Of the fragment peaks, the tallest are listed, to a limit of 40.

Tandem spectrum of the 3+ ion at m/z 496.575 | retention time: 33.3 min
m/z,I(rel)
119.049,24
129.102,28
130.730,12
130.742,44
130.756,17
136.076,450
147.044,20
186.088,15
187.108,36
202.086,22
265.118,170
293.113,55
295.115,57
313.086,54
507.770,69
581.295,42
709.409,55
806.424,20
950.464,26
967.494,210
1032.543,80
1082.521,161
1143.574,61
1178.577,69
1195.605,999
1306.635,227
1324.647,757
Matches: {"YELDEESRRKY": "high"}
Modifications: none | Elemental formula: C64H98N18O23 | Matched intensity: 84% | Cleavages seen: 6 of 10 | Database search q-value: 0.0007 | Protein: DNA-directed RNA polymerase I subunit RPA1 (POLR1A, O95602) | Neutral mass: 1486.703 Da | Order taken from the database: S7-K10
Ions assigned: y(5) = 709.41; y(7) = 967.49; y(8) = 1082.52; y(9) = 1195.61; y(10) = 1324.65; b(2) = 293.11; b(10) = 1306.64; y(7)-NH3 = 950.46; y(9)-NH3 = 1178.58; a(2) = 265.12; imm Y = 136.08

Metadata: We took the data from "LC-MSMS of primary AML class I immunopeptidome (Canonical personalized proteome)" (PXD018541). The sample was sourced from Homo sapiens. The sample: material: leukemic blasts; clinical group: acute myeloid leukemia; extract: MHC class I peptides. These peptides were analyzed without prior protease digestion. Acquired on Q Exactive HF.